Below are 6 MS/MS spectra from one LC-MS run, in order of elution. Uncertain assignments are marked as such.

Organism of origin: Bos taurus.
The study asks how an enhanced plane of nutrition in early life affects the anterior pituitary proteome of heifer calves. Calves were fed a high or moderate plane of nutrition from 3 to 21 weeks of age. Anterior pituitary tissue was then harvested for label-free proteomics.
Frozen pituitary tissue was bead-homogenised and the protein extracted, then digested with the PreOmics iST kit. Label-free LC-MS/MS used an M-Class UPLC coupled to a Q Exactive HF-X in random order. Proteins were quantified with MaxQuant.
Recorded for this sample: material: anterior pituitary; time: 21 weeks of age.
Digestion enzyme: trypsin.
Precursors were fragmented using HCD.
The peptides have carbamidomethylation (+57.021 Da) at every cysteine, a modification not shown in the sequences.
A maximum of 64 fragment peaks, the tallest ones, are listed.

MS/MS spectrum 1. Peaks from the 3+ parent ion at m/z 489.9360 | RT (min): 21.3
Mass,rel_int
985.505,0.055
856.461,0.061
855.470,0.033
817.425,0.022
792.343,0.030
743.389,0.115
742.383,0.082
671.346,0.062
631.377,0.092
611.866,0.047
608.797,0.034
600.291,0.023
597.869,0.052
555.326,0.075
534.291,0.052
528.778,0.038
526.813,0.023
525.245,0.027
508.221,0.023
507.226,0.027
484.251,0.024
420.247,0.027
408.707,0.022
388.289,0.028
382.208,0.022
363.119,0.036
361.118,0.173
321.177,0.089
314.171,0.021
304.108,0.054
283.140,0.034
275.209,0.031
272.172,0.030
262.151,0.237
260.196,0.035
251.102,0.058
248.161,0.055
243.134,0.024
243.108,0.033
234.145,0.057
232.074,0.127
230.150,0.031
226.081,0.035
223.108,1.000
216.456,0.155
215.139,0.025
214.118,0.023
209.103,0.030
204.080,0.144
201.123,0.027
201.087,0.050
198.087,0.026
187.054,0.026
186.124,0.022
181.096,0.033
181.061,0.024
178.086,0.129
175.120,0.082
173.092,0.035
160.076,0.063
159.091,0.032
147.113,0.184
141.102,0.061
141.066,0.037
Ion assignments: [(147.113, "y1"), (226.081, "b2-NH3"), (243.108, "b2"), (275.209, "y2"), (388.289, "y3"), (484.251, "precursor-NH3(3+)"), (507.226, "b6-H2O"), (508.221, "b6-NH3"), (525.245, "b6"), (631.377, "y6")]
Best match: QNPGGAVNVGADIKK (prob. 90%)
PTMs: none; Chemical formula: C62H106N20O21; Precursor error: +1.4 ppm; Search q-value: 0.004

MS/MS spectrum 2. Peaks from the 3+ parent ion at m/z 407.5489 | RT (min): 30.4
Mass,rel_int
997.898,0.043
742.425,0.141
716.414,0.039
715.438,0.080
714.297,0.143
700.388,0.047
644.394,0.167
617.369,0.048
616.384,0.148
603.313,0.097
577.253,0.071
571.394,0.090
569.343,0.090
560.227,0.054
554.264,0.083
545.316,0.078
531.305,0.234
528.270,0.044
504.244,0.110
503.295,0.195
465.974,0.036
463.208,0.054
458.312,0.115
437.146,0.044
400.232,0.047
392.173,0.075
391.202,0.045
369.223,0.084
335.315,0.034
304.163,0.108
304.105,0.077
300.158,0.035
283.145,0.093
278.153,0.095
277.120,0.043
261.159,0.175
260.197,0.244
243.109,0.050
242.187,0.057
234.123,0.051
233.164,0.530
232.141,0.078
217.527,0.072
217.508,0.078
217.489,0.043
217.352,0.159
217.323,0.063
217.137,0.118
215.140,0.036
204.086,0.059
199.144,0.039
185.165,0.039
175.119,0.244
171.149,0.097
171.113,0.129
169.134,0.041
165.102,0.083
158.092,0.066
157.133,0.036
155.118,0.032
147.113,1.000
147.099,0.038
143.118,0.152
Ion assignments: [(158.092, "y1-NH3"), (175.119, "y1"), (232.141, "y2"), (392.173, "y3"), (463.208, "y4"), (531.305, "b5"), (560.227, "y5-NH3"), (577.253, "y5"), (644.394, "b6")]
Best match: FRVAGINACGR (prob. 99%)
PTMs: only the fixed ones; Chemical formula: C51H85N19O14S; Precursor error: +0.4 ppm; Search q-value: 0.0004

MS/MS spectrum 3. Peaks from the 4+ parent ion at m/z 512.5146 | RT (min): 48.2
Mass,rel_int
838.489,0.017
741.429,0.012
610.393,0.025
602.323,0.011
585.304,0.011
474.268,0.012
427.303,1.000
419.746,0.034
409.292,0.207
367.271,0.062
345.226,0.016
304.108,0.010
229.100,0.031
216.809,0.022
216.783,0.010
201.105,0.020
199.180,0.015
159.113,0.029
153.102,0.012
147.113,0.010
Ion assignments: [(199.180, "a2"), (345.226, "y3"), (474.268, "y4"), (585.304, "y5-NH3"), (602.323, "y5")]
Best match: LIMVHHWPATVCQEVAR (prob. 60%)

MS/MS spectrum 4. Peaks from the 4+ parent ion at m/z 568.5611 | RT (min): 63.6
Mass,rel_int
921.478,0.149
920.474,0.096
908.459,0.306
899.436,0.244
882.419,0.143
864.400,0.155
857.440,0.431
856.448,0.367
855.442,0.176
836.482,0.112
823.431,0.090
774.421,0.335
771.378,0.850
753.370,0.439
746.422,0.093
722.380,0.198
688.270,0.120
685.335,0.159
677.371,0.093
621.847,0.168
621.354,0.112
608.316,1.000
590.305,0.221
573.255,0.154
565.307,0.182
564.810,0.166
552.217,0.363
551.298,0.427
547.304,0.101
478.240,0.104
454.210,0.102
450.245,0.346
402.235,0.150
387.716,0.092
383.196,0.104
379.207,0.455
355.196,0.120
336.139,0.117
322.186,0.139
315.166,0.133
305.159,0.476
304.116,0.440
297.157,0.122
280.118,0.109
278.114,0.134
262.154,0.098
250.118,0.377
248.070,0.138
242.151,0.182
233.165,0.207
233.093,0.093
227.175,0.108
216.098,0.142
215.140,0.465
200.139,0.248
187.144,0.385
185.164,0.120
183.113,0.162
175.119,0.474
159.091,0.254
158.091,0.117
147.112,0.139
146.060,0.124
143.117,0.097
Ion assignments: [(158.091, "y1-NH3"), (175.119, "y1"), (200.139, "int(AK)"), (216.098, "b2"), (227.175, "int(LI)"), (242.151, "int(LQ)"), (297.157, "b3-H2O"), (305.159, "y2-NH3"), (315.166, "b3"), (322.186, "y2"), (379.207, "y3"), (450.245, "y4"), (547.304, "b5-H2O"), (551.298, "y5"), (564.810, "b11-H2O(2+)"), (565.307, "b5"), (590.305, "y6-H2O"), (608.316, "y6"), (621.354, "b12-H2O(2+)"), (621.847, "b12-NH3(2+)"), (753.370, "y7-H2O"), (771.378, "y7"), (899.436, "y8")]
Best match: QSVLHAKPDGLILQYGTAGFR (prob. 99%)
PTMs: none; Chemical formula: C103H163N29O29; Precursor error: -0.8 ppm; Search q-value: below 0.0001

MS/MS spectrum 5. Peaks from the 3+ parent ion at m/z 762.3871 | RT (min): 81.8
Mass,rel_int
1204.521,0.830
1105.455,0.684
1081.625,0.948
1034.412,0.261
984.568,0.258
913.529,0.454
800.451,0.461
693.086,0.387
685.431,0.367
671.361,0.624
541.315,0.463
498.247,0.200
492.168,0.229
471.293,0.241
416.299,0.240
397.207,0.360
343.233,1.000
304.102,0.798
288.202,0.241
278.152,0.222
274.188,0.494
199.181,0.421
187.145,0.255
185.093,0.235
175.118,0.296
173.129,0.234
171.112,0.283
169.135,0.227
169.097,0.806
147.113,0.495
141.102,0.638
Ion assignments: [(141.102, "int(PA-CO)"), (147.113, "y1"), (169.097, "int(PA)"), (171.112, "int(AV)"), (343.233, "y3"), (397.207, "int(EAVP)"), (471.293, "y4"), (492.168, "b4"), (541.315, "y10(2+)"), (685.431, "y6"), (800.451, "y7"), (913.529, "y8"), (984.568, "y9"), (1034.412, "b8"), (1081.625, "y10"), (1105.455, "b9"), (1204.521, "b10")]
Best match: DNDFIYHEAVPALDTLQPVK (prob. 99%)
PTMs: none; Chemical formula: C104H157N25O33; Precursor error: +0.8 ppm; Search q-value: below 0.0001

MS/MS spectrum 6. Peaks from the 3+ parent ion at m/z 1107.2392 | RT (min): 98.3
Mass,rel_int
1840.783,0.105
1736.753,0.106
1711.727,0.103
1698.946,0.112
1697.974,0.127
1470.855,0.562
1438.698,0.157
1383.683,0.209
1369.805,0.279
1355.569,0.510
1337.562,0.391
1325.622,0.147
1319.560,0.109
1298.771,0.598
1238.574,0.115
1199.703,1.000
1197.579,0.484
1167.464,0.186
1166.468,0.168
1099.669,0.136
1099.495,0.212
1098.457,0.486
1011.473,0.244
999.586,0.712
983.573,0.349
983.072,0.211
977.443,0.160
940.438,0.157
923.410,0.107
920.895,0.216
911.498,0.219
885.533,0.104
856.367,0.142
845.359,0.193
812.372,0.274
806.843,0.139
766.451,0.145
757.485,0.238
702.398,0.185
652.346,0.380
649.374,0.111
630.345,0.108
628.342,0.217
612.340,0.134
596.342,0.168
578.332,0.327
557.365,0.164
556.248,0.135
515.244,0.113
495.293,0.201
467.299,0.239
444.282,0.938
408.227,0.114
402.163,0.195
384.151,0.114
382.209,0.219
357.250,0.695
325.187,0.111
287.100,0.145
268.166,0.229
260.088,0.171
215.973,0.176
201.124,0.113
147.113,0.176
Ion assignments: [(147.113, "y1"), (201.124, "int(VT)"), (268.166, "int(PGL)"), (325.187, "int(PGLG)"), (357.250, "y3"), (382.209, "int(PGLGG)"), (444.282, "y4"), (495.293, "int(PGLGGI)"), (556.248, "b7-H2O"), (557.365, "y5"), (757.485, "y7"), (845.359, "b10-H2O"), (885.533, "y8"), (983.072, "y20(2+)"), (983.573, "y20(2+) 13C"), (999.586, "y9"), (1199.703, "y11"), (1298.771, "y12"), (1337.562, "b16-H2O"), (1355.569, "b16"), (1369.805, "y13"), (1470.855, "y14"), (1697.974, "y17"), (1736.753, "b21")]
Best match: GGLGTGMSMAGSYGGAPGLGGITAVTVNQSLLSPLK (prob. 90%)
PTMs: none; Chemical formula: C143H239N39O47S2; Precursor error: +0.2 ppm; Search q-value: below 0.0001